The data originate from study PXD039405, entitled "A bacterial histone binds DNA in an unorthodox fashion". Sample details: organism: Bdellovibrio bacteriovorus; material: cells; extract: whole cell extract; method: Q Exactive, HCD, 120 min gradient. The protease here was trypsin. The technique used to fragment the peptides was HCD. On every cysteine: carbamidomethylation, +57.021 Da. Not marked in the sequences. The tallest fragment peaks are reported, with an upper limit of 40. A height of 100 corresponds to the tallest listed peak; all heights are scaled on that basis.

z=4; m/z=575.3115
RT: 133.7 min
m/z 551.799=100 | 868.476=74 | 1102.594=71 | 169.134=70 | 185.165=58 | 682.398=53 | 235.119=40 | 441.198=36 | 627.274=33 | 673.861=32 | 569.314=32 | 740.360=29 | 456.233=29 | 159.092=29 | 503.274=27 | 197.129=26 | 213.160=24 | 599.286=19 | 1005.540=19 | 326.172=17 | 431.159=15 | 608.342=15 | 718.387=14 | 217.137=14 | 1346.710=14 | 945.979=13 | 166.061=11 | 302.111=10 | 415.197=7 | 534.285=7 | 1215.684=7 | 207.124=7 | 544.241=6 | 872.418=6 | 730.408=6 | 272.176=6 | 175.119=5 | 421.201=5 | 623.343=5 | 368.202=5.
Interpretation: LVPVEDWIMLPHWLISHGR (99%)
Modifications: none
Theoretical neutral mass: 2297.2143 Da
Precursor mass error: +1.1 ppm
Matched intensity: 91%
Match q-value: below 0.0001
Protein match: Endonuclease III (nth, Q6MQ89)
Protein positions: 179-197
Species: Bdellovibrio bacteriovorus
Observed mass: 2297.217 Da
Annotation: y1 = 175.12; y4 = 456.23; y5 = 569.31; y6 = 682.40; y7 = 868.48; y8 = 1005.54; y8(2+) = 503.27; y9 = 1102.59; y9(2+) = 551.80; y9(3+) = 368.20; y10 = 1215.68; y10(2+) = 608.34; y11 = 1346.71; y11(2+) = 673.86; y12(2+) = 730.41; b2 = 213.16; a2 = 185.17; int VP-CO = 169.13; int VP = 197.13; int PH-CO = 207.12; int PH = 235.12; int DW = 302.11; int PVE = 326.17; int DWI = 415.20; int PHW = 421.20; int EDW = 431.16; int PVED = 441.20; int LPHW = 534.29; int EDWI = 544.24; int PVEDW = 627.27; int PVEDWI = 740.36; Imm-W = 159.09